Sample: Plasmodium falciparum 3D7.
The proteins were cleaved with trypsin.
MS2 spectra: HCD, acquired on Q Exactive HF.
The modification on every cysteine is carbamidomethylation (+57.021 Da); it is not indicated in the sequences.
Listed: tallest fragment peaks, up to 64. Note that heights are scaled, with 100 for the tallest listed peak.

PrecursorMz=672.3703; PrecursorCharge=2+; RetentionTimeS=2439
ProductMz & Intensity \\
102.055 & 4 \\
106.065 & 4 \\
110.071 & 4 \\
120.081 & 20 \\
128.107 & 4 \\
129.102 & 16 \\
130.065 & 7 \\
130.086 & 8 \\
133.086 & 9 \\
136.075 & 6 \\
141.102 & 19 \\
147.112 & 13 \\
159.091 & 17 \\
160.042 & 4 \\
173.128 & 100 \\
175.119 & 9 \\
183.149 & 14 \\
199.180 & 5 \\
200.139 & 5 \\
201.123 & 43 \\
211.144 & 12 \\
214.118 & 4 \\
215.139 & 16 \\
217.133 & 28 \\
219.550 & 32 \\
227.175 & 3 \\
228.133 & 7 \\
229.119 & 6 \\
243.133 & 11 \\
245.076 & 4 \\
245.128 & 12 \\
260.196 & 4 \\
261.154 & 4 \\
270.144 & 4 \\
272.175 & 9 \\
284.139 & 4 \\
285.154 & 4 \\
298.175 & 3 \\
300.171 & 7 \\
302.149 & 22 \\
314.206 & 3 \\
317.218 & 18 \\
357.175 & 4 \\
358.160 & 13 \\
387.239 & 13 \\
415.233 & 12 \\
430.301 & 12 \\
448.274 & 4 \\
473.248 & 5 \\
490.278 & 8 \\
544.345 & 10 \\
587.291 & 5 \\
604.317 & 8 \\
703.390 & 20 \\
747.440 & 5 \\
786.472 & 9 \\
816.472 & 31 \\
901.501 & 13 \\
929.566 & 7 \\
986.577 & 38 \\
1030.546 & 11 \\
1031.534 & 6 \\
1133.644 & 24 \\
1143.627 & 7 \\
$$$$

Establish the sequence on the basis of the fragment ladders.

Neutral precursor mass: 1342.726 Da, from m/z 672.3703 at charge 2+.

The y series is read from the C-terminus and starts from water plus a proton (19.018):
y1 147.112: +128.094 = K
y2 260.196: +113.084 = L/I
y3 317.218: +57.022 = G
y4 430.301: +113.083 = L/I
y5 544.345: +114.044 = N
y7 786.472: +242.127 = perhaps E + L/I, or K + N (order unknown)
y8 901.501: +115.029 = D
y9 1030.546: +129.045 = E
y10 1143.627: +113.081 = L/I
Last y -> MH+ (whole peptide): 200.11 = perhaps L/I + S, or T + V (order unknown)

b-ion ladder, read starting at the N-terminus, from a single proton (1.007):
b2 201.123: +200.116 = perhaps L/I + S, or T + V (order unknown)
b3 314.206: +113.083 = L/I

These steps get as far as [200.116]LED[242.127]NLGLK, leaving the gaps open. L is written for L/I.

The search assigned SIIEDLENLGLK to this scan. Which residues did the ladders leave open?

200.116 = SI (calculated 200.116)
242.127 = LE (calculated 242.127)
Peptide mass: 1342.734 Da (calculated).

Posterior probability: 90%
Peak identities: a2 = 173.128, b2 = 201.123, y3 = 317.218, y1-H2O = 129.102, y8 = 901.501, y1 = 147.112, internal IED = 358.160, y4 = 430.301, y9 = 1030.546, y5 = 544.345, y7 = 786.472, y1-NH3 = 130.086, y10 = 1143.627, internal NLG = 285.154, internal LEN = 357.175, Imm-E = 102.055, y2 = 260.196, b3 = 314.206